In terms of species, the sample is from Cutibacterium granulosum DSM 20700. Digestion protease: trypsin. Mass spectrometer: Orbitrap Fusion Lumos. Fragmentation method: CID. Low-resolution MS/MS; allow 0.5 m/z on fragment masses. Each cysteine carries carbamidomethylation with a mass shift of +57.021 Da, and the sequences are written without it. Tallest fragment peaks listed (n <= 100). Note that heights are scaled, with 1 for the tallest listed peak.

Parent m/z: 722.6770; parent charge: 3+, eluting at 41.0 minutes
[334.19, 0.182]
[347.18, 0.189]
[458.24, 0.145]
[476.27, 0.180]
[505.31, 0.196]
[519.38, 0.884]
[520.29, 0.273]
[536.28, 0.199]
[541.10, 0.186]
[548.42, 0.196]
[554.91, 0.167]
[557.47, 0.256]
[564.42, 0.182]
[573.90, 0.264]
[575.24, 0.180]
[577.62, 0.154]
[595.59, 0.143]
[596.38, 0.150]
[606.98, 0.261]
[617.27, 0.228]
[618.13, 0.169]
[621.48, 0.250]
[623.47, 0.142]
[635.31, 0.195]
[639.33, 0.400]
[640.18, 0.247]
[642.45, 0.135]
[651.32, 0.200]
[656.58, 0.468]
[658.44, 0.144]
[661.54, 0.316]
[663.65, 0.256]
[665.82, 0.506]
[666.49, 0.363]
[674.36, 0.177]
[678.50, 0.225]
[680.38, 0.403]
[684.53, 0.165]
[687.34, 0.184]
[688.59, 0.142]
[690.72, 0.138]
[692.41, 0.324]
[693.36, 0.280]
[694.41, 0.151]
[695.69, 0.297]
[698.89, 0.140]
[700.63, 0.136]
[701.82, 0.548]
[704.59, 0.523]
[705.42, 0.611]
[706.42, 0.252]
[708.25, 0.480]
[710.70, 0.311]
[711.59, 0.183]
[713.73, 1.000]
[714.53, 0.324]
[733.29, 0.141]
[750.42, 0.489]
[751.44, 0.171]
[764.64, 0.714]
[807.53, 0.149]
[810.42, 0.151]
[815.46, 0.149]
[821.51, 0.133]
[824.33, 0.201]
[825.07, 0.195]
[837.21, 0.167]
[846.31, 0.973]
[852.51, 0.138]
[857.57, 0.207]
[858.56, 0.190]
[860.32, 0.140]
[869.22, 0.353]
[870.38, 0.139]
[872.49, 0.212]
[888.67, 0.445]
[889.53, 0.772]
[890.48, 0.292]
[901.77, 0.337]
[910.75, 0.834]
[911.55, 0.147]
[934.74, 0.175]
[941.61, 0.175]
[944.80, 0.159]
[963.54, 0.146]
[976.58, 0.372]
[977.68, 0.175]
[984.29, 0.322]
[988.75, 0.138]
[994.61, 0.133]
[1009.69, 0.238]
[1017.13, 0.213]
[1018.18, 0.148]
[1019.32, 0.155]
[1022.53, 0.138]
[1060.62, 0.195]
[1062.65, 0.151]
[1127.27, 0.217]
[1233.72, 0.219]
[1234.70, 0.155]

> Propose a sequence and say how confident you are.
AGAM[+15.9949]EYTTIVHSPASDPAGFK
Assignment confidence: secure
Runners-up: none in contention

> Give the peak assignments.
713.73 = y14²⁺; 846.31 = y16²⁺; 519.38 = y5; 910.75 = y17²⁺; 889.53 = y9; 764.64 = y15²⁺; 656.58 = y18³⁺; 680.38 = y19³⁺; 639.33 = b6 or b12²⁺; 976.58 = y10; 984.29 = y18²⁺; 890.48 = y9 13C; 520.29 = y5 13C; 606.98 = y12²⁺; 663.65 = y13²⁺; 557.47 = y11²⁺; 347.18 = b4; 476.27 = b5; 977.68 = y10 13C; 458.24 = b5-H2O

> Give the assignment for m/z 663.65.
For m/z 663.65, the assignment is y13²⁺: the last 13 residues (IVHSPASDPAGFK), charge 2+.

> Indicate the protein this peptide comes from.
ATP synthase subunit alpha (atpA, U1GMK3), residues 228 to 248.

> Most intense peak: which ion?
The ion y14²⁺ gives the peak at m/z 713.73; it corresponds to the last 14 residues (TIVHSPASDPAGFK), charge 2+.

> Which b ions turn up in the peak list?
b4 and b5.